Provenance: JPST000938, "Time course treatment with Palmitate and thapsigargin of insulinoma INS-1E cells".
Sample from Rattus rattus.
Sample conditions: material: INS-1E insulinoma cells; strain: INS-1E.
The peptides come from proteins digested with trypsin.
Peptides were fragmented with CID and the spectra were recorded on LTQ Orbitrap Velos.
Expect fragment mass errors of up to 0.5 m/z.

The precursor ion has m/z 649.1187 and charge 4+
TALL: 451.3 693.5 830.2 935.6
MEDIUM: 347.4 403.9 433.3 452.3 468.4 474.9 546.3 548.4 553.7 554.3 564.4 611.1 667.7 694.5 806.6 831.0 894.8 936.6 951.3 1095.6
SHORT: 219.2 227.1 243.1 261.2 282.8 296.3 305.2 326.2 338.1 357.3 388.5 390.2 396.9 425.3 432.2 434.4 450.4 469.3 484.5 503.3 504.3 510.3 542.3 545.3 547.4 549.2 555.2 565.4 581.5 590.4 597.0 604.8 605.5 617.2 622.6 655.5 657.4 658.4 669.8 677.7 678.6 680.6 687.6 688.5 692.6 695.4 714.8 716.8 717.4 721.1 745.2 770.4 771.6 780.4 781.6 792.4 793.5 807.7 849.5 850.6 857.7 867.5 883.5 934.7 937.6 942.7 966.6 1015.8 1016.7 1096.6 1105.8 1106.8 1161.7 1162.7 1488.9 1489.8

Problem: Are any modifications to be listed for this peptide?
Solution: The answer is yes: an iTRAQ 8-plex tag on the N-terminus and an iTRAQ 8-plex tag on K17.

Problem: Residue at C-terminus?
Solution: K, lysine.

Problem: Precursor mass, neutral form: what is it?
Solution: 2592.446 Da, obtained as 4 × (m/z − 1.00728).

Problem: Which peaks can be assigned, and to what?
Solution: y12++ at 830.2, b5 at 935.6, y1 at 451.3, y3 or b3 at 693.5, y2 at 564.4, b5 13C at 936.6, y7++ at 553.7, b2 at 546.3, b4 at 806.6, b5++ at 468.4, y13++ at 894.8, y8++ at 611.1, b4++ at 403.9, b1 at 433.3, y1 13C at 452.3, y2 13C at 565.4, b9++ at 687.6, b4 13C at 807.7, y4 at 792.4, y7 at 1105.8, b7 at 1161.7, b9-H2O++ at 678.6, y2++ at 282.8, y7 13C at 1106.8, b7 13C at 1162.7

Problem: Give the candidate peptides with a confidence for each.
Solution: (+304.21)-QLFLEPEVLDPESVELK(+304.21) (prob. 99%)

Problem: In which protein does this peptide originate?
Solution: Flap endonuclease 1 (Fen1, Q5XIP6, Rattus norvegicus), residues 281 to 297.

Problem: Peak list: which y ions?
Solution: y1, y2, y4, y7, y8, y12 and y13.